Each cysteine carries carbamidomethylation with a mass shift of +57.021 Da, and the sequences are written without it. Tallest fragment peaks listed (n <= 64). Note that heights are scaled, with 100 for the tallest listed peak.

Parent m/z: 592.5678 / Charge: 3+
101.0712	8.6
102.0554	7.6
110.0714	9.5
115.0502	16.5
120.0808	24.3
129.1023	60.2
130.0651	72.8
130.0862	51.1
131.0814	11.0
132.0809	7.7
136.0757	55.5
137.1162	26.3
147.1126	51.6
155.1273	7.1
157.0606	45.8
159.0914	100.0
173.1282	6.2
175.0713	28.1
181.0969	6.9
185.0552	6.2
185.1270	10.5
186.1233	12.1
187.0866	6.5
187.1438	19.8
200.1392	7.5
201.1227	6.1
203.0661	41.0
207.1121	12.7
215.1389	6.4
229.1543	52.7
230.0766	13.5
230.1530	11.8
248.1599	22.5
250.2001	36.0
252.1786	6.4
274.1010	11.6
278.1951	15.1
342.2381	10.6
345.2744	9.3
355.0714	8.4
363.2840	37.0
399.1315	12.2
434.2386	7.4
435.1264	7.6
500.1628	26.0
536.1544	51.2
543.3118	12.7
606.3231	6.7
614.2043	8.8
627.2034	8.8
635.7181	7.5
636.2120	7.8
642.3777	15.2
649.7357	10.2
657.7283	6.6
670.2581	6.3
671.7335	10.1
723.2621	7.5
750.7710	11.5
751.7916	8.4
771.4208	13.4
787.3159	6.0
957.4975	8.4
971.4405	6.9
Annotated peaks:
147.1126 → y1+
248.1599 → y2+
434.2386 → y3+
606.3231 → y5+
751.7916 → y12++
787.3159 → y13++
203.0661 → b2+
274.1010 → b3+
129.1023 → y1-H2O+
130.0862 → y1-NH3+
185.0552 → b2-H2O+
175.0713 → a2+
136.0757 → Y immonium
159.0914 → W immonium
Suggested sequence: SDAYYCTGDVTAWTK with a calcium ion in place of two protons (+37.947 Da); the site is not settled - 90%
Protein: Poly [ADP-ribose] polymerase 1 (PARP1, P09874)
Location: 306-320
Taxon: Homo sapiens
Measured neutral mass: 1774.682 Da

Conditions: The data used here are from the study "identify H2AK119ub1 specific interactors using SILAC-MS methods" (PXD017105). Sample: Homo sapiens. Conditions of this sample: strain: HEK293T; material: nuclear extract pull-down; extract: mononucleosome pull-down, in-gel digest; bait: H2AK119ub1 mononucleosome and unmodified H2A mononucleosome mixed. Peptides were produced with trypsin as the protease. Run on Q Exactive, fragmented with HCD.